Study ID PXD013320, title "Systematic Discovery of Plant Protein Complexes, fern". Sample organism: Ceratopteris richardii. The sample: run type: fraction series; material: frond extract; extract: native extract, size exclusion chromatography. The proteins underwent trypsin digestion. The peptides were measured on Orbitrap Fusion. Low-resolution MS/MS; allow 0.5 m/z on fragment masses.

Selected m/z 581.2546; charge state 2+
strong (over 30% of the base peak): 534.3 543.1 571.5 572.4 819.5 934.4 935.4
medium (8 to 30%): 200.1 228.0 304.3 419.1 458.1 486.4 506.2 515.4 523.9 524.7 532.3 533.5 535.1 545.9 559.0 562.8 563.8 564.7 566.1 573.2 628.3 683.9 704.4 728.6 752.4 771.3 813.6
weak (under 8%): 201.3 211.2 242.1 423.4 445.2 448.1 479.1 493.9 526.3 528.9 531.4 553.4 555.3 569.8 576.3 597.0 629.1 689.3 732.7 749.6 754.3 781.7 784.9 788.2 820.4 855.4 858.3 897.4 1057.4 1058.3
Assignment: NIDDAVDDER - secure
Molecular formula: C45H72N14O22 | Calculated mass: 1160.4946 Da | Precursor error: +0.1 ppm | Bond coverage: 6 of 9 | From protein: Polyadenylate-binding protein (KP509_36G019600, A0A8T2QAQ8) | Location: 314-323 | Protein's organism: Ceratopteris richardii | Measured neutral mass: 1160.495 Da
Assignments: 200.1 (a2), 211.2 (b2-17), 228.0 (b2), 304.3 (y2), 419.1 (y3), 458.1 (b4), 534.3 (y4), 535.1 (y4+i), 572.4 (precursor-18^2), 628.3 (b6), 629.1 (b6+i), 704.4 (y6), 819.5 (y7), 820.4 (y7+i), 858.3 (b8), 934.4 (y8), 935.4 (y8+i)